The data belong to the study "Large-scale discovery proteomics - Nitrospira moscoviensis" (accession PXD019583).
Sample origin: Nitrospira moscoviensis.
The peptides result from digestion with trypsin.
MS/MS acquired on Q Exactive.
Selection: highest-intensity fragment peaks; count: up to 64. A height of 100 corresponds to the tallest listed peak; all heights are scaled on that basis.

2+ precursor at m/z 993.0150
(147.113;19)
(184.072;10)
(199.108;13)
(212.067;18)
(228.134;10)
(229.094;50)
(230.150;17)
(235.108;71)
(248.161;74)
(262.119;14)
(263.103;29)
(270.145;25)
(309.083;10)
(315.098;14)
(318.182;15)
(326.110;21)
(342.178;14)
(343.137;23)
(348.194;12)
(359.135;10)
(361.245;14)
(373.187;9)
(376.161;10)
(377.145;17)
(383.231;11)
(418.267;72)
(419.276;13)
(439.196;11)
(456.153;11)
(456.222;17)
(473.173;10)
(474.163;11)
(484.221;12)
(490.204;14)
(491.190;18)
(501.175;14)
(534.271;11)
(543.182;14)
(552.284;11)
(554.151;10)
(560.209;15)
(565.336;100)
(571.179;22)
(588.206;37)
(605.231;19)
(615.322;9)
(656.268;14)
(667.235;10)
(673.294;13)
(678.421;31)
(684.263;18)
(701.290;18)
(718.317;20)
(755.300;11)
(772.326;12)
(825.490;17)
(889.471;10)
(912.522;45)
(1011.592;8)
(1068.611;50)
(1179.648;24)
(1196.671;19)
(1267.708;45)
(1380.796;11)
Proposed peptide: DFNNNLAQGVSFIFGITK - very high
Molecular formula: C91H137N23O27 | Monoisotopic mass: 1984.0054 Da | Precursor mass error: +5.0 ppm | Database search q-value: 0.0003 | Precursor neutral mass: 1984.015 Da | Order taken from the database: D1-F2
Fragment annotation:
| m/z | ion |
|---|---|
| 147.113 | y1 |
| 228.134 | int(NL) |
| 229.094 | int(NN) |
| 230.150 | y2-H2O |
| 235.108 | a2 |
| 248.161 | y2 |
| 262.119 | int(FN) |
| 263.103 | b2 |
| 318.182 | int(IFG) |
| 342.178 | int(NNL) |
| 343.137 | int(NNN) |
| 348.194 | int(SFI) |
| 359.135 | b3-H2O |
| 361.245 | y3 |
| 376.161 | int(FNN) |
| 377.145 | b3 |
| 418.267 | y4 |
| 456.222 | int(NNNL) |
| 474.163 | b4-NH3 |
| 490.204 | int(FNNN) |
| 491.190 | b4 |
| 565.336 | y5 |
| 588.206 | b5-NH3 |
| 605.231 | b5 |
| 678.421 | y6 |
| 701.290 | b6-NH3 |
| 718.317 | b6 |
| 772.326 | b7-NH3 |
| 825.490 | y7 |
| 912.522 | y8 |
| 1011.592 | y9 |
| 1068.611 | y10 |
| 1179.648 | y11-NH3 |
| 1196.671 | y11 |
| 1267.708 | y12 |
| 1380.796 | y13 |